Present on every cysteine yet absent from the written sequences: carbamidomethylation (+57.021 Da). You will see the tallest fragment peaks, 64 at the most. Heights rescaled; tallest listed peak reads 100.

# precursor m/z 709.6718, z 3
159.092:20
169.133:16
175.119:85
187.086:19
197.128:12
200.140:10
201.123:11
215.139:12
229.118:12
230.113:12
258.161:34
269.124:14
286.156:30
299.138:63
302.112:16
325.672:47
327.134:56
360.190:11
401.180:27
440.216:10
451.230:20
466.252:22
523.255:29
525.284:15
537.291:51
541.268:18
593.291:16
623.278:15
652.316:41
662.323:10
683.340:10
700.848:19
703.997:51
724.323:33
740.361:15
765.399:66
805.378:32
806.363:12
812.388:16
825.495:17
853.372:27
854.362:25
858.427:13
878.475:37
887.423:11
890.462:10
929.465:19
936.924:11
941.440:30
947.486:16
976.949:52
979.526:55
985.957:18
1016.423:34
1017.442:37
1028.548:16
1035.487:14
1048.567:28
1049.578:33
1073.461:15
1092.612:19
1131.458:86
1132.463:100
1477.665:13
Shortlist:
#1 RVEFSGECLNLGDRGFDR (0.60)
#2 anything else (0.40)
Neutral mass: 2125.994 Da
Fragment matches:
159.092:20 = none
169.133:16 = none
175.119:85 = y1
187.086:19 = none
197.128:12 = none
200.140:10 = none
201.123:11 = none
215.139:12 = none
229.118:12 = none
230.113:12 = none
258.161:34 = none
269.124:14 = none
286.156:30 = none
299.138:63 = none
302.112:16 = none
325.672:47 = y5(2+)
327.134:56 = none
360.190:11 = none
401.180:27 = none
440.216:10 = none
451.230:20 = none
466.252:22 = none
523.255:29 = none
525.284:15 = none
537.291:51 = none
541.268:18 = none
593.291:16 = none
623.278:15 = none
652.316:41 = none
662.323:10 = none
683.340:10 = none
700.848:19 = none
703.997:51 = precursor-NH3(3+)
724.323:33 = none
740.361:15 = none
765.399:66 = none
805.378:32 = b7
806.363:12 = none
812.388:16 = none
825.495:17 = none
853.372:27 = none
854.362:25 = none
858.427:13 = none
878.475:37 = none
887.423:11 = none
890.462:10 = none
929.465:19 = none
936.924:11 = none
941.440:30 = none
947.486:16 = none
976.949:52 = b17(2+)
979.526:55 = none
985.957:18 = y17(2+)
1016.423:34 = none
1017.442:37 = none
1028.548:16 = none
1035.487:14 = none
1048.567:28 = none
1049.578:33 = none
1073.461:15 = none
1092.612:19 = none
1131.458:86 = none
1132.463:100 = none
1477.665:13 = b13

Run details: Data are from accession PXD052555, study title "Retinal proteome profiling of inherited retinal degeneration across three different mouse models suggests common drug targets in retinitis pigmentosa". The sample analysed here came from Mus musculus. The sample: material: retina; genotype: Pde6b rd10 homozygous; health: retinitis pigmentosa model; time: postnatal day 38; setting: dark rearing to postnatal day 28, then cyclic light rearing for 9 days; sex: male. The protease here was trypsin. Fragmentation by HCD; spectra measured on Q Exactive.